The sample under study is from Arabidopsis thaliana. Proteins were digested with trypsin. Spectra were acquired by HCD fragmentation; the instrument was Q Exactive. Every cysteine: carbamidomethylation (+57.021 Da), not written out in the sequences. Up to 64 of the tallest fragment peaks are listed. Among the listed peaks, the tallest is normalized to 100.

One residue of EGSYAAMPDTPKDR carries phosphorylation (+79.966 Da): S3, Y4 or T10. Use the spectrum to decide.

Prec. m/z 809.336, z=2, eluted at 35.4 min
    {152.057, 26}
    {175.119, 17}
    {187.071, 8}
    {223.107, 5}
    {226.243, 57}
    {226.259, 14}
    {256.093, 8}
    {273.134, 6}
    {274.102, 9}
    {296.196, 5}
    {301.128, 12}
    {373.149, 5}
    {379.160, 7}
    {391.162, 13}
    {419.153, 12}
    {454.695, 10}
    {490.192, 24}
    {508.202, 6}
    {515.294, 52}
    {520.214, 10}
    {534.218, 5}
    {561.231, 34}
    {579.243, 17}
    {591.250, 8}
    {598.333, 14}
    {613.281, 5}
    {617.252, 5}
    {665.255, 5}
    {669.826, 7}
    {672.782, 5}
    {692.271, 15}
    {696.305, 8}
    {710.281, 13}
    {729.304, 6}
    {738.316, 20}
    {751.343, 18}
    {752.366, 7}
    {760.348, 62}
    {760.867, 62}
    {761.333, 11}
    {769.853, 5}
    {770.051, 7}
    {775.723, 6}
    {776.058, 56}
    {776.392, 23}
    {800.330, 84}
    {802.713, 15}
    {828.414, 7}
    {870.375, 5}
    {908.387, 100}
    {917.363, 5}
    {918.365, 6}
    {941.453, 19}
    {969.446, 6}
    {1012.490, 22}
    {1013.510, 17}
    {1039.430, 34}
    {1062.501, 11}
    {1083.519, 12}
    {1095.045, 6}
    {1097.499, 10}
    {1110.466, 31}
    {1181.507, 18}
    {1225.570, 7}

Answer: T10 (EGSYAAMPDT[Phospho]PKDR). T10 fits y7 at 908.387, y8 at 1039.430 and y9 at 1110.466; the alternative, Y4, fails to. T10 accounts for y7 at 908.387, y8 at 1039.430 and y9 at 1110.466, which S3 cannot do.

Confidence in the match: confident
Ion assignments: 908.387 is y7, 800.330 is parent-H2O(2+), 760.348 is parent-H3PO4(2+), 515.294 is y4, 1039.430 is y8, 561.231 is b6-H2O, 1110.466 is y9, 490.192 is b5-H2O, 1012.490 is y9-H3PO4, 941.453 is y8-H3PO4, 1181.507 is y10, 175.119 is y1, 579.243 is b6, 692.271 is b7-H2O, 598.333 is y5-H3PO4, 710.281 is b7, 1083.519 is y10-H3PO4, 419.153 is b4-H2O, 520.214 is y8(2+), 454.695 is y7(2+), 274.102 is b3, 591.250 is y10(2+), 187.071 is b2, 696.305 is y5, 256.093 is b3-H2O, 379.160 is internal GSYA, 508.202 is b5, 672.782 is y11(2+)